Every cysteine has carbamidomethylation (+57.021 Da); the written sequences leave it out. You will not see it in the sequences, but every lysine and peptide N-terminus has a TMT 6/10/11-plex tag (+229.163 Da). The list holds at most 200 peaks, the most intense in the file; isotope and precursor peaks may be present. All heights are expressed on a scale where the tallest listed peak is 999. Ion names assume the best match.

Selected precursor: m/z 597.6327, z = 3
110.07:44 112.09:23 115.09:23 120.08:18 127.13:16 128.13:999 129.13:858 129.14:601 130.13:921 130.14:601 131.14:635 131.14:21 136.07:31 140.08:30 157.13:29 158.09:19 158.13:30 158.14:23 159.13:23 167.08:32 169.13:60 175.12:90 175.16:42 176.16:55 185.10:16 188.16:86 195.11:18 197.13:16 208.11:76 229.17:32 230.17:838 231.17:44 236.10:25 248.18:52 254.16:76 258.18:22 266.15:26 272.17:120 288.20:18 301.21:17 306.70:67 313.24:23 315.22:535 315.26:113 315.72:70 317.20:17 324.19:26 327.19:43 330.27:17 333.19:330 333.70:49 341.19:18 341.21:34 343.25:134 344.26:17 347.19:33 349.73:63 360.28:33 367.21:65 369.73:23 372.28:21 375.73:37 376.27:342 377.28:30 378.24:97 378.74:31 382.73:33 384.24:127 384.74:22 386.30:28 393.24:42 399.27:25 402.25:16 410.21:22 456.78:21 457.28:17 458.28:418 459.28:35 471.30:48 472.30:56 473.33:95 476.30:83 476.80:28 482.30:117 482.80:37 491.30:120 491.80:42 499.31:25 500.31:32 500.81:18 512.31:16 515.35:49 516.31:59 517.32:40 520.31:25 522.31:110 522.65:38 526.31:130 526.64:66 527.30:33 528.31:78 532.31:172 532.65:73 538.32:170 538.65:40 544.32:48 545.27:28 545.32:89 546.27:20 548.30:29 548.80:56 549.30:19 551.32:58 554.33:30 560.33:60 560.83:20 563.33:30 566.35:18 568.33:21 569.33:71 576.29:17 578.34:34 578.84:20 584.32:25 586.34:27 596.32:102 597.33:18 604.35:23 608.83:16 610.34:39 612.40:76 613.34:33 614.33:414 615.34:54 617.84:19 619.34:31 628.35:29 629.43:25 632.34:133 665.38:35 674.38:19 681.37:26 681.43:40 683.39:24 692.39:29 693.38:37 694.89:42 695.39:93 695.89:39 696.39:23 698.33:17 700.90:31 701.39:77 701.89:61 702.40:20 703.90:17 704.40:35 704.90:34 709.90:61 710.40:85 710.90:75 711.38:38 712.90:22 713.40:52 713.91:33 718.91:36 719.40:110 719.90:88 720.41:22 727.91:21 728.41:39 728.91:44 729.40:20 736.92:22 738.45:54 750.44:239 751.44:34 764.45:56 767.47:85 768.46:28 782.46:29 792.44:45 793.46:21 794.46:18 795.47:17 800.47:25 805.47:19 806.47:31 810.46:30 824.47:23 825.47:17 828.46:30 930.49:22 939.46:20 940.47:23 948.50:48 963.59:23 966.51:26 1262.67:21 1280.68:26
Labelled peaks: y1 +K at 376.27, y3 +PR at 629.43, y3 2+ at 315.22, b1 +L at 343.25, b2 +D at 458.28, b3 +S at 545.32, y2-NH3 at 515.35, y2-NH3 2+ at 258.18, y3-NH3 at 612.40, y3-NH3 2+ at 306.70, y4-H3PO4 2+ at 349.73, y5-H3PO4 2+ at 393.24, y7-H3PO4 2+ at 491.30, b3-H2O at 527.30, b4-H3PO4 at 614.33, b5-H3PO4 at 711.38, b6-H3PO4 at 810.46, a1 at 315.26, a3 at 517.32, imm. R-NH3 at 112.09, cleaved tag at 230.17, tag reporter at 127.13, tag reporter at 128.13, tag reporter at 129.13, tag reporter at 129.14, tag reporter at 130.13, tag reporter at 130.14, tag reporter at 131.14, tag reporter at 131.14, cleaved tag isotope at 231.17, y3 2+ isotope at 315.72, b1 isotope at 344.26, y1 isotope at 377.28, b2 isotope at 459.28, y7-H3PO4 2+ isotope at 491.80, b4-H3PO4 isotope at 615.34
Sequence: LDSS(+79.97)PVSS(+79.97)PRK [0.80] / LDSSPVS(+79.97)S(+79.97)PRK [0.15]
Same sequence; the site is what is uncertain.

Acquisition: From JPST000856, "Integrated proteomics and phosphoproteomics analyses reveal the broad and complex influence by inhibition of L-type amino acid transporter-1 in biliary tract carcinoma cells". Material from Homo sapiens was analysed. Conditions of this sample: strain: KKU-213; material: biliary tract cancer cells; extract: IMAC phosphopeptide enrichment. Digestion: trypsin. Instrument for these spectra: Q Exactive.